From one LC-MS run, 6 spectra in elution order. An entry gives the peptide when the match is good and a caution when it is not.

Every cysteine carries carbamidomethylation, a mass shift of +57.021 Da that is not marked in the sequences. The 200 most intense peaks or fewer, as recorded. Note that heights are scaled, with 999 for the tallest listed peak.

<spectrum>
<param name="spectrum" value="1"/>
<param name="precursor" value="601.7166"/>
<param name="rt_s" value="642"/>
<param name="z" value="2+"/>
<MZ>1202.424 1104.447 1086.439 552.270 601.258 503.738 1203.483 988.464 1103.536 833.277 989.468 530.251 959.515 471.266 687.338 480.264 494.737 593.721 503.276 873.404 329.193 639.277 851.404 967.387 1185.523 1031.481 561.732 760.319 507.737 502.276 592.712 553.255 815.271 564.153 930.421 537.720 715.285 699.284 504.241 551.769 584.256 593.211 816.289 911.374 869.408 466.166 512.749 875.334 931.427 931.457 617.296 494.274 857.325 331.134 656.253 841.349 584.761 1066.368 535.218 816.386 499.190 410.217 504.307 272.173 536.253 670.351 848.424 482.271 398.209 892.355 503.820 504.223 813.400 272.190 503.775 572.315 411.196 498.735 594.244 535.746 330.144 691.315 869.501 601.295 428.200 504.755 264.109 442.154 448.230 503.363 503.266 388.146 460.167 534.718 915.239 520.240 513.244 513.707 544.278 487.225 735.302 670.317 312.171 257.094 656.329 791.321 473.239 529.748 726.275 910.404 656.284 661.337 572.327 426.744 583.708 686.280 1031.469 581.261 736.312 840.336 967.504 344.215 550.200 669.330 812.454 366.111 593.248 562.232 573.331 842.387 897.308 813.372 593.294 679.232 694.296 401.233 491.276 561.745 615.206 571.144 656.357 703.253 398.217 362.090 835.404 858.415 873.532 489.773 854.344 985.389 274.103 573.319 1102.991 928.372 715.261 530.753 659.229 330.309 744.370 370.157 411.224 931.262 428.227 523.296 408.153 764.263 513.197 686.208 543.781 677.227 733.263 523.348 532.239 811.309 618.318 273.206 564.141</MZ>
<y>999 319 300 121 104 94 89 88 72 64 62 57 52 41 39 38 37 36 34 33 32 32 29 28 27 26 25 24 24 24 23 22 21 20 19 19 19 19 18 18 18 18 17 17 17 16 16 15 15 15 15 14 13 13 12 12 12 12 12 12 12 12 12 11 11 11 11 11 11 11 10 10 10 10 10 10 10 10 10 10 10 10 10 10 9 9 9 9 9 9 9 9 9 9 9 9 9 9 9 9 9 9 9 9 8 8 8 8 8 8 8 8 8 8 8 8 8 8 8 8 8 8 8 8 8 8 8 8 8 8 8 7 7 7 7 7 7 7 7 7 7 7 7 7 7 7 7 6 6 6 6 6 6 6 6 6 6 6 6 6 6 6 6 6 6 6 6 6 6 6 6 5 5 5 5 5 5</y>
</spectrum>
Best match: HGS[Phospho]SDISS[Phospho]PR (prob. 0.60); HGSS[Phospho]DISS[Phospho]PR (prob. 0.10); HGS[Phospho]SDIS[Phospho]SPR (prob. 0.10); something unlisted (prob. 0.20)
Annotated peaks (first sequence):
272.173	y2
639.277	y5
841.349	y7
362.090	b3
564.153	b5
677.227	b6
764.263	b7
931.262	b8
428.227	y4-H3PO4
656.329	y6-H3PO4
967.387	y9-H3PO4
264.109	b3-H3PO4
466.166	b5-H3PO4
659.229	b6-H2O
833.277	b8-H3PO4
592.712	precursor-H2O++
1202.424	precursor
593.211	precursor-H2O++ iso1

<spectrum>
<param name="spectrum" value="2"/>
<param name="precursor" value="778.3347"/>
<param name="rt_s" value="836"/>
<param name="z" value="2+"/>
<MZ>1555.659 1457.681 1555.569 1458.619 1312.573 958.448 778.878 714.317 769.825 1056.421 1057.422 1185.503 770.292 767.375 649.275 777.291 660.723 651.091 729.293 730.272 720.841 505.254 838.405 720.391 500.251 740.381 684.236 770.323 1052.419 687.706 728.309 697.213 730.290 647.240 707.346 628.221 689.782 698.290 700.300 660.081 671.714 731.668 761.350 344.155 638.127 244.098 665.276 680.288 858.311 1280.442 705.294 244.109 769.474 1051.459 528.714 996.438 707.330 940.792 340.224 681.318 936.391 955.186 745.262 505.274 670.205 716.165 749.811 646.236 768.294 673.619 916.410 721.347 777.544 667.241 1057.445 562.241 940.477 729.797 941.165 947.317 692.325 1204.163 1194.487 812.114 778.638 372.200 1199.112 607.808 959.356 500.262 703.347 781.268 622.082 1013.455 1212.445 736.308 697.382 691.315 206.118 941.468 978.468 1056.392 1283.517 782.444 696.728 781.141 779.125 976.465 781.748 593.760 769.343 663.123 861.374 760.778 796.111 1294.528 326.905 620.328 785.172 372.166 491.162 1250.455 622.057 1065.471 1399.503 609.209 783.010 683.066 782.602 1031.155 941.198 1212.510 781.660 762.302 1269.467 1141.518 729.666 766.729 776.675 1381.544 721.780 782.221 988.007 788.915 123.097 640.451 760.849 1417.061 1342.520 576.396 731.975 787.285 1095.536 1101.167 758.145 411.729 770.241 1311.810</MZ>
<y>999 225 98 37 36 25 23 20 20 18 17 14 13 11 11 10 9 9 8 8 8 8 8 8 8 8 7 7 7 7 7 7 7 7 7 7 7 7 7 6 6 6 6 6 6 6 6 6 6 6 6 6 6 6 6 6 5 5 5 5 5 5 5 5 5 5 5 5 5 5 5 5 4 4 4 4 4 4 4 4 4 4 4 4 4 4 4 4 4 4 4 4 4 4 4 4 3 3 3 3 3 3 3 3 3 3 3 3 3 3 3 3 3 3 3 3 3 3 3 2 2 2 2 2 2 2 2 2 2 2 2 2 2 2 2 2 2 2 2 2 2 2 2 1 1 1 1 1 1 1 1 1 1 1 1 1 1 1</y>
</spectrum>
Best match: GADQKPTS[Phospho]ADCAVR (prob. 0.65); GADQKPT[Phospho]SADCAVR (prob. 0.25)
Annotated peaks (first sequence):
505.254	y4
691.315	y6
858.311	y7
959.356	y8
1056.421	y9
528.714	y9++
1312.573	y11
714.317	y12++
749.811	y13++
500.251	b5
936.391	b9
1381.544	b13
861.374	y8-H3PO4
958.448	y9-H3PO4
607.808	y11-H3PO4++
705.294	y12-H2O++
681.318	b7-NH3
767.375	b8-H3PO4
838.405	b9-H3PO4
769.825	precursor-NH3++
1555.659	precursor
770.323	precursor-NH3++ iso1
1057.422	y9 iso1

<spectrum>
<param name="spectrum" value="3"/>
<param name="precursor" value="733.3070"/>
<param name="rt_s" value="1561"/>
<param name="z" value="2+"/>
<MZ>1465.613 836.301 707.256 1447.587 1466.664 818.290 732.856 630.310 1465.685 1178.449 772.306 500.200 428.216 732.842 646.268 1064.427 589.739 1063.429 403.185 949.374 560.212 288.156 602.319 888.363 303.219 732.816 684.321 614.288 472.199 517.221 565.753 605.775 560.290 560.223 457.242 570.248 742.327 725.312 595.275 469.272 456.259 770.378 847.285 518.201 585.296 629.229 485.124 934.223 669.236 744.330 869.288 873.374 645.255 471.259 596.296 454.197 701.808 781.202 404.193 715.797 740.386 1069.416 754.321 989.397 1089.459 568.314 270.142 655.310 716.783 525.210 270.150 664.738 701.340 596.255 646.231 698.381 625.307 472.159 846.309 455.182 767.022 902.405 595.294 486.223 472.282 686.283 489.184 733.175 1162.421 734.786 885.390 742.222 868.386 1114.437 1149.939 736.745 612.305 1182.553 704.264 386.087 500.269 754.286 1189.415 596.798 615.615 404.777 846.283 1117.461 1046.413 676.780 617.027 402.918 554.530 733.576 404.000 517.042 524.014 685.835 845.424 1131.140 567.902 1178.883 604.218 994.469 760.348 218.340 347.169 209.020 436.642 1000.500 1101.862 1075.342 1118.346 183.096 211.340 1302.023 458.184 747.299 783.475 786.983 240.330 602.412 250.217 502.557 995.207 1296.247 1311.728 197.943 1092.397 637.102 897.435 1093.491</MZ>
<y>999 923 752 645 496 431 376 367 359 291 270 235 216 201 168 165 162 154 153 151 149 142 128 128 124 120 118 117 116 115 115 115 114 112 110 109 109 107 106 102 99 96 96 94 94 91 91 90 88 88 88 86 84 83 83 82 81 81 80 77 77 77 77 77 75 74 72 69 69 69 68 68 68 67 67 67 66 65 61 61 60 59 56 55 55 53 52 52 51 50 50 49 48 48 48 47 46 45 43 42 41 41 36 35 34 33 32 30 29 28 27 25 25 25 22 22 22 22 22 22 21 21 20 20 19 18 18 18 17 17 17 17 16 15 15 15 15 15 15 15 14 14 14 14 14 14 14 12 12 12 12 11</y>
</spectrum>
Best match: SSLDNIEM[Oxidation]AY[Phospho]AR (prob. 0.99)
Annotated peaks:
489.184	y3
560.223	y4
707.256	y5
836.301	y6
949.374	y7
1063.429	y8
1178.449	y9
589.739	y9++
646.268	y10++
288.156	b3
403.185	b4
517.221	b5
630.310	b6
472.159	y3-NH3
772.306	y6-CH4SO
818.290	y6-H2O
885.390	y7-CH4SO
1046.413	y8-NH3
270.142	b3-H2O
500.200	b5-NH3
612.305	b6-H2O
742.327	b7-NH3
888.363	b8-H2O
602.319	a6
684.321	precursor-H3PO4++
1064.427	y8 iso1

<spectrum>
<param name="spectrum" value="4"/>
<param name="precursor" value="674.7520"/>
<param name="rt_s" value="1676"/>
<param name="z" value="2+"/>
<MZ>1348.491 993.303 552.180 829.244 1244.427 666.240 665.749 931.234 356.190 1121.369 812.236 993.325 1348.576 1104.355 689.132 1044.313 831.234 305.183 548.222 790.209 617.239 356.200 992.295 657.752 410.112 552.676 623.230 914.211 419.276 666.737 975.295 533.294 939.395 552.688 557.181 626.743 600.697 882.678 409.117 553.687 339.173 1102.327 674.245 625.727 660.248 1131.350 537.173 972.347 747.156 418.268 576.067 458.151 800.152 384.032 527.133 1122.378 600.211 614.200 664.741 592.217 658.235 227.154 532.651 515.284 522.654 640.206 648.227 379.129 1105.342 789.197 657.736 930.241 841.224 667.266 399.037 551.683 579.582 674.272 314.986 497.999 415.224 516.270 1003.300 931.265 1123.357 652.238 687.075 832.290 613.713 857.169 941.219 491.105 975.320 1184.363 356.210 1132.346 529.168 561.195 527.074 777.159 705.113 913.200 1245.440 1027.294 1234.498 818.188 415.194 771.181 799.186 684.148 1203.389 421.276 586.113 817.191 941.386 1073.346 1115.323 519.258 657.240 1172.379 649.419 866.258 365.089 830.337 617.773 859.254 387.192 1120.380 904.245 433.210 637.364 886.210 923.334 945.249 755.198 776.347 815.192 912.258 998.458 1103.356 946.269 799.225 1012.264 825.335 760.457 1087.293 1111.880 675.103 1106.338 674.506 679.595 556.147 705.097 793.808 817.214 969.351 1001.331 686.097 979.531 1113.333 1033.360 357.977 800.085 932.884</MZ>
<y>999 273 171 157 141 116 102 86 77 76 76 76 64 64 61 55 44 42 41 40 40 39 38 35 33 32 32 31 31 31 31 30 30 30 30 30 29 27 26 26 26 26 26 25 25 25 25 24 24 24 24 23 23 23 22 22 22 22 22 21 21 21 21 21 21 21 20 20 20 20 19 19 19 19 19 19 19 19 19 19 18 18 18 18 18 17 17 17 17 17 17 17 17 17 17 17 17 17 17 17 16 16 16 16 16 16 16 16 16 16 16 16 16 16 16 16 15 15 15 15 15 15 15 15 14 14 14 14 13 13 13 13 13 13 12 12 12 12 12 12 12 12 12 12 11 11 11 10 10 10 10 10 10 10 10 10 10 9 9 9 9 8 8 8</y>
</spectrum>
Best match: REFSGGS[Phospho]Y[Phospho]SAK (prob. 0.55); REFS[Phospho]GGSY[Phospho]SAK (prob. 0.40)
Annotated peaks (first sequence):
305.183	y3
548.222	y4
829.244	y7
433.210	b3
1044.313	b8
522.654	b8++
1131.350	b9
617.239	y5-H3PO4
755.198	y6-NH3
812.236	y7-NH3
1027.294	b8-NH3
1033.360	b9-H3PO4
1113.333	b9-H2O
557.181	b9-H2O++
1184.363	b10-H2O
1103.356	a9
665.749	precursor-H2O++
666.240	precursor-NH3++
1348.491	precursor
666.737	precursor-NH3++ iso1
1132.346	b9 iso1

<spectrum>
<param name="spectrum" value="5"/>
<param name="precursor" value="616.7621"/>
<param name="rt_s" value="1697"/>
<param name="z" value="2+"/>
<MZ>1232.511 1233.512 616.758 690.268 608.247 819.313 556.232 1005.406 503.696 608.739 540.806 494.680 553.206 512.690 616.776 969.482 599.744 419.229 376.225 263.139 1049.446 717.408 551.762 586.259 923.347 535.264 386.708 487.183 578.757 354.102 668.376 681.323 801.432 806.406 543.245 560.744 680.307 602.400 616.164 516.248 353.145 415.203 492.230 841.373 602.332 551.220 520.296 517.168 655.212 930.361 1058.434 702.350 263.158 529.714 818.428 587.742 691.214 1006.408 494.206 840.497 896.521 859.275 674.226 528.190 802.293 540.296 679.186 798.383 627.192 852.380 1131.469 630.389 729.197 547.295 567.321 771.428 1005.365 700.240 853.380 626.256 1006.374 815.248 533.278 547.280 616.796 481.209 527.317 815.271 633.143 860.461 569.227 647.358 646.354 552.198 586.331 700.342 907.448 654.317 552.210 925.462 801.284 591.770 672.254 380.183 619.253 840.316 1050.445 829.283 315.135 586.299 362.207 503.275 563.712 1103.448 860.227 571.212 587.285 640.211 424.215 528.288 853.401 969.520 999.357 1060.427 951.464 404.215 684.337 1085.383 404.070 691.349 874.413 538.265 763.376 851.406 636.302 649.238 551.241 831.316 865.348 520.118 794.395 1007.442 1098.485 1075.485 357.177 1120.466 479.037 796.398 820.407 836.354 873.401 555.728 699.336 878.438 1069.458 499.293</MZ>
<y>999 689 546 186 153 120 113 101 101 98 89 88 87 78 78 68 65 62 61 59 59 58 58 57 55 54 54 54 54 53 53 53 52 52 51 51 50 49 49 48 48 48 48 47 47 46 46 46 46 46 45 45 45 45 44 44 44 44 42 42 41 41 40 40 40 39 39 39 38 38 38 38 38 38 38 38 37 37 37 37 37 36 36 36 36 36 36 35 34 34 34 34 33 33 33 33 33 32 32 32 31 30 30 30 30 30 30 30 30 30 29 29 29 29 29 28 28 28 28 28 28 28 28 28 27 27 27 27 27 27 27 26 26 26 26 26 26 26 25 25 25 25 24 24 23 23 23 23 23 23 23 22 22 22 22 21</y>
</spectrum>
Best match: NLWEHY[Phospho]YK (prob. 0.95)
Annotated peaks:
553.206	y3
690.268	y4
819.313	y5
1005.406	y6
680.307	b5
923.347	b6
672.254	y4-H2O
801.284	y5-H2O
802.293	y5-NH3
494.680	y6-NH3++
551.220	y7-NH3++
608.247	precursor-NH3++
616.758	precursor++
1232.511	precursor
1006.408	y6 iso1
1233.512	precursor iso1

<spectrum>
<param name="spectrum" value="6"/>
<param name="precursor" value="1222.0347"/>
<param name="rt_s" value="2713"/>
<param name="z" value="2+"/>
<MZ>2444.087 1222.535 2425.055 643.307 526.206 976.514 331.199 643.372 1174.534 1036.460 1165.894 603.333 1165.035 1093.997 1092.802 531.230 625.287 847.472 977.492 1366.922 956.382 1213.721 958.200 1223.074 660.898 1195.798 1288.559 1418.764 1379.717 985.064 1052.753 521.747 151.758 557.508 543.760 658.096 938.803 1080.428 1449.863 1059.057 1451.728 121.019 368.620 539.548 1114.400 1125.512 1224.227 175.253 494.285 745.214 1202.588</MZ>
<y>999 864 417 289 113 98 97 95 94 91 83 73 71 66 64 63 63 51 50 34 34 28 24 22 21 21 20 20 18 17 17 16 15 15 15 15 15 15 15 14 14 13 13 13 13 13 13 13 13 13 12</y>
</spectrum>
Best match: EQNSALPTSS[Phospho]QDEELMEVVEK (prob. 0.40); EQNSALPTS[Phospho]SQDEELMEVVEK (prob. 0.30); EQNSALPT[Phospho]SSQDEELMEVVEK (prob. 0.15)
Annotated peaks (first sequence):
603.333	y5
847.472	y7
976.514	y8
1036.460	y18++
643.307	b6
1202.588	y10-H2O
625.287	b6-H2O
1125.512	b11-H3PO4

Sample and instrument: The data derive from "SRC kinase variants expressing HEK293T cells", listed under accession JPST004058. Organism(s): Homo sapiens. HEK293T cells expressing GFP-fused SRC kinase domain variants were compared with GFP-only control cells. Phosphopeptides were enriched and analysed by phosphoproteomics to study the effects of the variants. Sample conditions: strain: HEK293T; material: cell lysate; extract: TiO2 phosphopeptide enrichment. Digested with trypsin.